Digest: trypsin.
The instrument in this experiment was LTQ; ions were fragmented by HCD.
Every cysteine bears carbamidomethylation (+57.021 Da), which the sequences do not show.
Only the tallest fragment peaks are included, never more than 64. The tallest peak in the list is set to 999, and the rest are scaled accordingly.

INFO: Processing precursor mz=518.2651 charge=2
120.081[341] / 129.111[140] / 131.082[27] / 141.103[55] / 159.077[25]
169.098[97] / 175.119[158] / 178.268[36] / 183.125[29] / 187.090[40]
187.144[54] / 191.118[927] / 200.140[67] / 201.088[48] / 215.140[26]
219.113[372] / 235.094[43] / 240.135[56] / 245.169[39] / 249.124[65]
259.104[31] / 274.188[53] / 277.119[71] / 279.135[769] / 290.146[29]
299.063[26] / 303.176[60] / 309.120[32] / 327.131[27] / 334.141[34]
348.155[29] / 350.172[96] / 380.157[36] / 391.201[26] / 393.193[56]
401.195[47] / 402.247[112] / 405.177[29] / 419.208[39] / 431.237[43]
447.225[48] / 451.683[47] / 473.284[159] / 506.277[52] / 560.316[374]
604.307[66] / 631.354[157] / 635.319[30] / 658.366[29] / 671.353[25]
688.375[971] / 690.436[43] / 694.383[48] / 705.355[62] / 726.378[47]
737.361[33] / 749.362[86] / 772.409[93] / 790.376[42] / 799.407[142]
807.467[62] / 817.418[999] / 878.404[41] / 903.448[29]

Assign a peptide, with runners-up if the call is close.
AFEGASAQVR - 99%

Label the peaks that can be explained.
120.081: F immonium
175.119: y1
191.118: a2
219.113: b2
249.124: FE-CO internal
274.188: y2
277.119: FE internal
334.141: FEG internal
348.155: b3
402.247: y3
405.177: b4
473.284: y4
560.316: y5
631.354: y6
671.353: y7-NH3
688.375: y7
799.407: y8-H2O
817.418: y8
Apparently also in the isolation window: ASENELSMR/2 at m/z 518.74, with b2 159.077, y3 393.193, y4 506.277, y5 635.319, y6 749.362, y7 878.404